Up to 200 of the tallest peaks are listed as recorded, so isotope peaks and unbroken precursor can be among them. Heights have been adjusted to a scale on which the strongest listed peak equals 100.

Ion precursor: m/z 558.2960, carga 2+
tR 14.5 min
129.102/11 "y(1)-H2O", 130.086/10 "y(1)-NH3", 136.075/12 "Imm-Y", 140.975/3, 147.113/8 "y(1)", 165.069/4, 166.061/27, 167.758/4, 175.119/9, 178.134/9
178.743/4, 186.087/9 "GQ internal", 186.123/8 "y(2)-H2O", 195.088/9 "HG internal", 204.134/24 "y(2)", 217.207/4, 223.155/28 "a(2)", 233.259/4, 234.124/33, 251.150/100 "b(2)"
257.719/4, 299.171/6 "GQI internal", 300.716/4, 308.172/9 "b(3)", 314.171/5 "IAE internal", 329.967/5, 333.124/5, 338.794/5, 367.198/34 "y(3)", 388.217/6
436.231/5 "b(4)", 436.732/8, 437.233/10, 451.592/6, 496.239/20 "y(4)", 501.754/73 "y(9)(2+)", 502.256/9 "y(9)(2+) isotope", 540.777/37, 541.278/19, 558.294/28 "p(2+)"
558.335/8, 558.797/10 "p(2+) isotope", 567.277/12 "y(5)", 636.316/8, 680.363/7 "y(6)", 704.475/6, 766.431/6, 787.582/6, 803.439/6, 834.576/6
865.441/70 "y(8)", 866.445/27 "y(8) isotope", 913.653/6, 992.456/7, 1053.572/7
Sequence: LHGQIAEYGK
Assignment confidence: near certain, 99%
Next best: none in contention
Modifications: none; Formula: C50H78N14O15; Monoisotopic mass: 1114.5771 Da; Precursor error: +0.3 ppm; Explained intensity: 66%; Cleavages seen: 9 of 9; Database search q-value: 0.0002; Protein: Thiol:disulfide interchange protein (THSYN_14465, A0A2K8U8W3); Protein positions: 132-141; Protein's organism: Candidatus Thiodictyon; Neutral mass: 1114.577 Da; Order not fixed by the main ion series: none

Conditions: Species sampled: Candidatus Thiodictyon syntrophicum str. Cad16. Sample conditions: strain: Cad16T; genome: GCA_002813775.1; material: cells from in situ dialysis bag culture; medium: autotrophic Pfennig's medium II; setting: Lake Cadagno chemocline, in situ. Peptides were produced with trypsin as the protease. How were the spectra acquired? On Q Exactive, using HCD.